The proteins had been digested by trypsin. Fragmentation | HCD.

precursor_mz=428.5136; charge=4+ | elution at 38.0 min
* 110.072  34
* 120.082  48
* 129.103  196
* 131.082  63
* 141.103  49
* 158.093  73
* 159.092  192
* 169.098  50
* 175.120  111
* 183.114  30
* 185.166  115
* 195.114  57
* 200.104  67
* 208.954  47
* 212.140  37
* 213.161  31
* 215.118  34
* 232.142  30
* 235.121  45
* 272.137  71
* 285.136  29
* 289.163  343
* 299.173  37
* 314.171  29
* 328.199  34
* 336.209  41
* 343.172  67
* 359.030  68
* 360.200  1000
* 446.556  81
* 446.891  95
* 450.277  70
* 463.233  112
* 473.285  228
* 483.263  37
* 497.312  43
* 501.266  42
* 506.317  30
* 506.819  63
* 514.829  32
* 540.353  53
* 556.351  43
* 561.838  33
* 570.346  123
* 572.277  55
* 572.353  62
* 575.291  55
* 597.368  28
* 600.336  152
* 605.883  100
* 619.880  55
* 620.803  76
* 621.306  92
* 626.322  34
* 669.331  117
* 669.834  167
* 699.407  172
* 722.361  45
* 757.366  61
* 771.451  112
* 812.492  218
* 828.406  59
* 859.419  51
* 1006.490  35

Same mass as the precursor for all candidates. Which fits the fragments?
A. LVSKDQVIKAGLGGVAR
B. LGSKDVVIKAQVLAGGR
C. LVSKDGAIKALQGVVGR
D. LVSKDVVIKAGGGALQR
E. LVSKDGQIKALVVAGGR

Candidate B, LGSKDVVIKAQVLAGGR.

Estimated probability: 99%
Peak labels:
| m/z | ion |
|---|---|
| 158.09 | y1-NH3 |
| 175.12 | y1 |
| 185.17 | int VI-CO |
| 200.10 | int AQ |
| 213.16 | int VI |
| 215.12 | y2-NH3 |
| 232.14 | y2 |
| 272.14 | y3-NH3 |
| 289.16 | y3 |
| 299.17 | int AQV |
| 314.17 | int DVV |
| 328.20 | int KAQ |
| 343.17 | y4-NH3 |
| 360.20 | y4 |
| 450.28 | y9++ |
| 473.29 | y5 |
| 483.26 | b5-H2O |
| 497.31 | b10-H2O++ |
| 501.27 | b5 |
| 506.32 | b10++ |
| 506.82 | y10++ |
| 556.35 | y11++ |
| 570.35 | b11++ |
| 572.35 | y6 |
| 600.34 | b6 |
| 605.88 | y12++ |
| 619.88 | b12++ |
| 699.41 | b7 |
| 771.45 | y8 |
| 812.49 | b8 |